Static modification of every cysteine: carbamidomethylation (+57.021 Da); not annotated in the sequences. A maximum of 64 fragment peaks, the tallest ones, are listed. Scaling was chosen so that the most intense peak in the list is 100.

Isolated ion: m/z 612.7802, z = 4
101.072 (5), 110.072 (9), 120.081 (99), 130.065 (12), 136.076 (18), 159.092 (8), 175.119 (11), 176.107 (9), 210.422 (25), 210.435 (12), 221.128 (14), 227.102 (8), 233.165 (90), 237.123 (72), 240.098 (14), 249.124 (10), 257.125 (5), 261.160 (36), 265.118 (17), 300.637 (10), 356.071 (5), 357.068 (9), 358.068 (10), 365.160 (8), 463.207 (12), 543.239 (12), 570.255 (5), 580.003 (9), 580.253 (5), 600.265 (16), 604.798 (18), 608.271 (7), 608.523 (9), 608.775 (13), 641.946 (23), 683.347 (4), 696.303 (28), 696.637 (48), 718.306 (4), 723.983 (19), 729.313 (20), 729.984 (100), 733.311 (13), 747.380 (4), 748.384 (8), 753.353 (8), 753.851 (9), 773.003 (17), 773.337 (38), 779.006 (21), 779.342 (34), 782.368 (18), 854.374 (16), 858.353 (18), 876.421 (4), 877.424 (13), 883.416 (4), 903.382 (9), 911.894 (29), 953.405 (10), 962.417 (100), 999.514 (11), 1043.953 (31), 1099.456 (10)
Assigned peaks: immonium Q 101.07, immonium H 110.07, immonium F 120.08, immonium Y 136.08, y1 175.12, FT-CO internal 221.13, a2 233.17, TY-CO internal 237.12, FT internal 249.12, b2 261.16, TY internal 265.12, y4^2+ 300.64, y5^2+ 365.16, y3 463.21, y8^2+ 543.24, y4 600.27, y14^3+ 608.27, precursor-NH3^4+ 608.52, precursor-NH3^4+ isotope 608.78, y15^3+ 641.95, y16^3+ 696.30, y16^3+ isotope 696.64, y5 729.31, y17^3+ 729.98, y11^2+ 753.35, y11^2+ isotope 753.85, y18^3+ 779.01, y18^3+ isotope 779.34, y13^2+ 854.37, y6 858.35, y14-NH3^2+ 903.38, y14^2+ 911.89, y15-H2O^2+ 953.41, y15^2+ 962.42, y16^2+ 1043.95
Candidate: IFTYTDSDRYTNLEEHCQR [99%]
Modified residues: only the fixed ones; Mass error: +4.3 ppm; Intensity explained: 75%; Bond coverage: 13 of 18; Protein match: Tectonic-like complex member MKS1 (MKS1, Q9NXB0); Residues: 125-143; Species: Homo sapiens; Observed mass: 2447.092 Da

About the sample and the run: Sample from Homo sapiens. Sample conditions: strain: U2OS; material: cells; method: Q Exactive HF; fraction: F3. The peptides result from digestion with trypsin. Fragmentation = HCD.